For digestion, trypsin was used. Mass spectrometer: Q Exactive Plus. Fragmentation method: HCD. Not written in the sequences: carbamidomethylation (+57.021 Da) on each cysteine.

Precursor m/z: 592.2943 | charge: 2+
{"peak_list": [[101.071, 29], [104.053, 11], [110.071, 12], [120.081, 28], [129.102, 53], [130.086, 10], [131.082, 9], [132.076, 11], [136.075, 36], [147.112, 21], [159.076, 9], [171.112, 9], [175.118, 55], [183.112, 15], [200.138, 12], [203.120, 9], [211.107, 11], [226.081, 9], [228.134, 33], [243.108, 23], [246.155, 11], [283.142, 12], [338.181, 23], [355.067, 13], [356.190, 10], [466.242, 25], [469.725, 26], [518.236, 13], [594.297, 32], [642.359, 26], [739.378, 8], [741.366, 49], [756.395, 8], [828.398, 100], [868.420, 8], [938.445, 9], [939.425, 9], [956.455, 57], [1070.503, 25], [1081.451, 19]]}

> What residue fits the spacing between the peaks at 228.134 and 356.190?
The spacing comes out at 128.056. That corresponds to glutamine (Q), residue mass 128.059.

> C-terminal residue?
Arginine, symbol R.

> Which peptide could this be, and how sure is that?
INQSFQQYR, 99%

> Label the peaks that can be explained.
101.071  immonium Q
120.081  immonium F
136.075  immonium Y
175.118  y1
200.138  a2
211.107  b2-17
228.134  b2
243.108  int. NQ
338.181  y2
356.190  b3
466.242  y3
469.725  y7-18^2
594.297  y4
741.366  y5
828.398  y6
938.445  y7-18
939.425  y7-17
956.455  y7
1070.503  y8

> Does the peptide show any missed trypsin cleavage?
None present.

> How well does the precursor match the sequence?
Calc. m/z 592.2964, error -3.5 ppm.

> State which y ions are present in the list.
y1, y2, y3, y4, y5, y6, y7 and y8.

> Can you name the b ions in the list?
b2 and b3.